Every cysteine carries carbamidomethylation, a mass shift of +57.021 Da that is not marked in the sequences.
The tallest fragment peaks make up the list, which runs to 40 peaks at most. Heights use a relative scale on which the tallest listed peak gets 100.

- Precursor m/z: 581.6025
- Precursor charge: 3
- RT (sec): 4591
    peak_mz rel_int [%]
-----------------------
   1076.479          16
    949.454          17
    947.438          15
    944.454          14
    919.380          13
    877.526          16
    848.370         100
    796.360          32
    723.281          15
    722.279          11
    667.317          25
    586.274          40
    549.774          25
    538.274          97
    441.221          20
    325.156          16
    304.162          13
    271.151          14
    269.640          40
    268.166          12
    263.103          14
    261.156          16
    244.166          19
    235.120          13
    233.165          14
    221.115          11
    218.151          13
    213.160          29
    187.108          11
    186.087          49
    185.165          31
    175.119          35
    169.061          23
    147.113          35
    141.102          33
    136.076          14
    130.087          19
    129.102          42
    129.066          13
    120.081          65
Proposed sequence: NRWEFDVEEPHER, very strong
Modified residues: none | Molecular formula: C76H107N23O25 | Error: +2.8 ppm | Bonds covered: 9 of 12 | Protein: NADH dehydrogenase [ubiquinone] iron-sulfur protein 4, mitochondrial (lpd-5, Q9N4L8) | Organism: Caenorhabditis elegans | Measured neutral mass: 1741.786 Da | Order not shown by the fragments: N1-R2, W3-E4, F5-D6
Fragment ions: 120.081 is imm(F), 175.119 is y1+, 221.115 is y3++, 235.120 is int PH, 263.103 is int FD, 269.640 is y4++, 271.151 is b2+, 304.162 is y2+, 325.156 is y5-H2O++, 441.221 is y3+, 538.274 is y4+, 586.274 is b4+, 667.317 is y5+, 796.360 is y6+, 848.370 is b6+, 947.438 is b7+, 1076.479 is b8+

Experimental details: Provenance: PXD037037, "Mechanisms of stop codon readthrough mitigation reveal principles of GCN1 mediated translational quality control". Species in the dataset: Caenorhabditis elegans and Homo sapiens. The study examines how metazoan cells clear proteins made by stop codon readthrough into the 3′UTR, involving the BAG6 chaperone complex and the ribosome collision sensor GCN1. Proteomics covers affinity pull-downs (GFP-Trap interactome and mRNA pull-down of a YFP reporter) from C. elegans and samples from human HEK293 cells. The proteins were cleaved with trypsin. Mass spectrometer: Q Exactive HF. Fragmentation method: HCD.